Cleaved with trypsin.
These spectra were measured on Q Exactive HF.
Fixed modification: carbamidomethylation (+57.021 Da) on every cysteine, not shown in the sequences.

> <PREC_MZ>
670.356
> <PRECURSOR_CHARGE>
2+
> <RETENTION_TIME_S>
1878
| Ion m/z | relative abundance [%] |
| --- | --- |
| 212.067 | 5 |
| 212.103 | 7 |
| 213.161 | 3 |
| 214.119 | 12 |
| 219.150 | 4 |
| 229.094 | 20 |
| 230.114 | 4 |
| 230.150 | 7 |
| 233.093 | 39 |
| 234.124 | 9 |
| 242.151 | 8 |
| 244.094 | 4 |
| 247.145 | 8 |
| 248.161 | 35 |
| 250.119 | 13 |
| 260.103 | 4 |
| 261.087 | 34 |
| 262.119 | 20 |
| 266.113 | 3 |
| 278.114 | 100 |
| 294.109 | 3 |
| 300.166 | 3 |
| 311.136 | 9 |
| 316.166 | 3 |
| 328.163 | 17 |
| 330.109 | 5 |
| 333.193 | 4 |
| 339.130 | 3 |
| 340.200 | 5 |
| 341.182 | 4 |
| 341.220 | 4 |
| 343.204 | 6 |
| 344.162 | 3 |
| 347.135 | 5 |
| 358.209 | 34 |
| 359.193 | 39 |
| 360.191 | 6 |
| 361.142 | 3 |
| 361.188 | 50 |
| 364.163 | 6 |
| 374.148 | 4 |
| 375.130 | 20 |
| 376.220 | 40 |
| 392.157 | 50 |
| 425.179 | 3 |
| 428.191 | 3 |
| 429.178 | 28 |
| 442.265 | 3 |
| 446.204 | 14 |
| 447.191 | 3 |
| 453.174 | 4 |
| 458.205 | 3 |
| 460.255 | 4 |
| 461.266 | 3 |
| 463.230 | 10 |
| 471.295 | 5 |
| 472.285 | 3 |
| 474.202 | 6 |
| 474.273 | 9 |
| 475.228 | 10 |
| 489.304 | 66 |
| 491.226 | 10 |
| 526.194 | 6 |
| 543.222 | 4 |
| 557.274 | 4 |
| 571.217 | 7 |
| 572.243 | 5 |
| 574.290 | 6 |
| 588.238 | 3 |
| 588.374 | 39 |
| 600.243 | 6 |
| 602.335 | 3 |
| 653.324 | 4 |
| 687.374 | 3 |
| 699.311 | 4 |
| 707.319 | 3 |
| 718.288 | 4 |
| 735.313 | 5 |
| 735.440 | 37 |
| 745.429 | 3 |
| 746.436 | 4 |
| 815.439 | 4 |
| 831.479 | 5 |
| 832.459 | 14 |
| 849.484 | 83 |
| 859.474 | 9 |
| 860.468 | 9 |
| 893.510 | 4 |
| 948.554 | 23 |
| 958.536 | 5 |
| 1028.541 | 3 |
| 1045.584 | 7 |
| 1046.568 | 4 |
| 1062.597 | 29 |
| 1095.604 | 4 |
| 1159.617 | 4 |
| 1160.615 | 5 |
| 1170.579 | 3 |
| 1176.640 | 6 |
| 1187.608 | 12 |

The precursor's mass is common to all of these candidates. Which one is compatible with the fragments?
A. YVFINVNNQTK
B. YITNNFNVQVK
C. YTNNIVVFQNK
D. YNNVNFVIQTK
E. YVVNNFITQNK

D, YNNVNFVIQTK.

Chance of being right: 99%
Assignments: 212.103 -> internal-QT-H2O, 213.161 -> internal-VI, 214.119 -> internal-NV, 219.150 -> internal-FV-CO, 229.094 -> internal-NN, 230.114 -> internal-QT, 230.150 -> y2-H2O+, 234.124 -> internal-NF-CO, 242.151 -> internal-IQ, 247.145 -> internal-FV, 248.161 -> y2+, 250.119 -> a2+, 260.103 -> b2-H2O+, 261.087 -> b2-NH3+, 262.119 -> internal-NF, 278.114 -> b2+, 328.163 -> internal-NNV, 341.220 -> internal-VIQ, 358.209 -> y3-H2O+, 359.193 -> y3-NH3+, 361.188 -> internal-VNF, 364.163 -> a3+, 374.148 -> b3-H2O+, 375.130 -> b3-NH3+, 376.220 -> y3+, 392.157 -> b3+, 442.265 -> internal-VIQT, 460.255 -> internal-VNFV, 463.230 -> a4+, 471.295 -> y4-H2O+, 474.202 -> b4-NH3+, 474.273 -> internal-NFVI, 475.228 -> internal-NVNF, 489.304 -> y4+, 491.226 -> b4+, 588.238 -> b5-NH3+, 588.374 -> y5+, 735.313 -> b6-NH3+, 735.440 -> y6+, 831.479 -> y7-H2O+, 832.459 -> y7-NH3+, 849.484 -> y7+, 948.554 -> y8+, 1062.597 -> y9+, 1159.617 -> y10-NH3+, 1160.615 -> y10-NH3+ isotope, 1176.640 -> y10+